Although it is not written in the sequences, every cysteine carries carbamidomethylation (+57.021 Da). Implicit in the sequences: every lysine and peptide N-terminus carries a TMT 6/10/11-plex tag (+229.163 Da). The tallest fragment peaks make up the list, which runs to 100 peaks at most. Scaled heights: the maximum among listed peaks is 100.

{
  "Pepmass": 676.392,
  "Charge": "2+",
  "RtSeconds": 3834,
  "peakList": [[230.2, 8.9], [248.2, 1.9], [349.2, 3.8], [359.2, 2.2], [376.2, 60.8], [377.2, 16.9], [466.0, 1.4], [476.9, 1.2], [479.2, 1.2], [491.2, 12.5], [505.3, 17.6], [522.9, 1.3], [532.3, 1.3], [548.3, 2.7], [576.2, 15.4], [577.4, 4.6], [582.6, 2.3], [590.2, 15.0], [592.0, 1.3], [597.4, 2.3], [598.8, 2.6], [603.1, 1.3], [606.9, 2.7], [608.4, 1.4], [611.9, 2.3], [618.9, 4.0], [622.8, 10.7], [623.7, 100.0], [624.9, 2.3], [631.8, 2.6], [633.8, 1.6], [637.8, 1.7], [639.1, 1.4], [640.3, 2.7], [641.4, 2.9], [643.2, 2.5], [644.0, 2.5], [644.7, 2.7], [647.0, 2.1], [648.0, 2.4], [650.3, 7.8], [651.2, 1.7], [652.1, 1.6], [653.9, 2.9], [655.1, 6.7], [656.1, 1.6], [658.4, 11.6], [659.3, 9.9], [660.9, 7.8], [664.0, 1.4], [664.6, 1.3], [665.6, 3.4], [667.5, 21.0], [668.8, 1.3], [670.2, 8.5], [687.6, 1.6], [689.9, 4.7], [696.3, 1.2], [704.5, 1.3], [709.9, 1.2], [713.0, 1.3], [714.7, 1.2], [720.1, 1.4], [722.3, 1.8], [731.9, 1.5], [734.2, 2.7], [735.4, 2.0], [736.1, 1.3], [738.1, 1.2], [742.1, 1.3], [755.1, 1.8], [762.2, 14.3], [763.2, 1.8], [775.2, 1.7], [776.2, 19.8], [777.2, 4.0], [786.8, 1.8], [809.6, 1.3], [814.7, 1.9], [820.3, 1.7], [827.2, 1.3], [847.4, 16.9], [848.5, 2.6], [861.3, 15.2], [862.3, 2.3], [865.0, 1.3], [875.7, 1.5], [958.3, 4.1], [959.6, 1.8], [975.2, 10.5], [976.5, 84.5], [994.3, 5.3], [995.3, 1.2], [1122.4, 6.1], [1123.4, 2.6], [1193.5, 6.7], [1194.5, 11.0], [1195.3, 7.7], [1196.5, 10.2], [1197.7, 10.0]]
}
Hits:
1) FQAWVDK - firm, 99%
Mods: only the fixed ones
Elemental formula: C59[13C]8H100N12[15N]2O15
Theoretical neutral mass: 1350.7702 Da
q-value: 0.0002
From protein: Paired amphipathic helix protein Sin3a (Sin3a, Q60520)
Residues: 1211-1217
Neutral mass: 1350.769 Da
Stretches of unproven order: none
Ions assigned:
976.5: b(6)
376.2: y(1)
667.5: precursor-H2O 2+
776.2: y(4)
505.3: b(2)
847.4: y(5)
576.2: b(3)
861.3: b(5)
590.2: y(3)
762.2: b(4)
491.2: y(2)
975.2: y(6)
777.2: y(4) 13C
349.2: a(1)
548.3: a(3)
848.5: y(5) 13C
862.3: b(5) 13C
359.2: y(1)-NH3
763.2: b(4) 13C

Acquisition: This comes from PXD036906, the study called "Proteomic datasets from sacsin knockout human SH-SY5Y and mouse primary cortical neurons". The sample comes from Mus musculus. Proteolysis was carried out with trypsin. MS/MS fragmentation: CID. MS2 resolution: low (0.5 m/z tolerance).